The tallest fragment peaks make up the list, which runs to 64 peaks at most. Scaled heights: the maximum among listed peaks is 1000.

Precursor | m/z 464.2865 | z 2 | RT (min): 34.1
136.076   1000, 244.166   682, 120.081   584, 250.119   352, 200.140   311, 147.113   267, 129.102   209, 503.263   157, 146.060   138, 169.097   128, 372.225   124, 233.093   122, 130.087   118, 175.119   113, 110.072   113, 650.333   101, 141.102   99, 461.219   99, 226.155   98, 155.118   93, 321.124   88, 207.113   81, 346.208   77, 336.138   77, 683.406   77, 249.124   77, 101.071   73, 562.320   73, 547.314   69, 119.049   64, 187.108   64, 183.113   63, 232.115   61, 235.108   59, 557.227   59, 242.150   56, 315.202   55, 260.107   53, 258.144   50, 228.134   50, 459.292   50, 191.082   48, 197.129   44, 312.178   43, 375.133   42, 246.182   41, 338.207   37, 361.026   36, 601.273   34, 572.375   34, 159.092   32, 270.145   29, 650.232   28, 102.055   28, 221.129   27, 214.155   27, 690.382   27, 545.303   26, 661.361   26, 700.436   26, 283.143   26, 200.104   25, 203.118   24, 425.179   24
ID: NIQLLAQK
Conf.: almost certain
Lower-ranked matches: none in contention
Molecular formula: C41H74N12O12
Precursor mass error: +3.8 ppm
Matched intensity: 19%
Protein: Uncharacterized protein (TPE_0734, S5ZSY7)
Observed mass: 926.558 Da
Peak identities: {"a2": 200.140, "y1": 147.113, "y1-18": 129.102, "y1-17": 130.087, "y3": 346.208, "y6-17": 683.406, "imm(Q)": 101.071, "y2-17": 258.144, "b2": 228.134, "y4": 459.292, "y5": 572.375, "y6": 700.436}

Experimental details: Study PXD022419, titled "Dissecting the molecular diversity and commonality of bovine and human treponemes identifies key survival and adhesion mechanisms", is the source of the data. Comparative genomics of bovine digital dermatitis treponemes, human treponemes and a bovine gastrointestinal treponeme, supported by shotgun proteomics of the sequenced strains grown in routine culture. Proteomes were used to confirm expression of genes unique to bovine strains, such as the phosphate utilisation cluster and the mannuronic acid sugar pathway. The sample: organism: Treponema pedis; material: cell pellet. The proteins had been digested by trypsin. Which instrument? Q Exactive.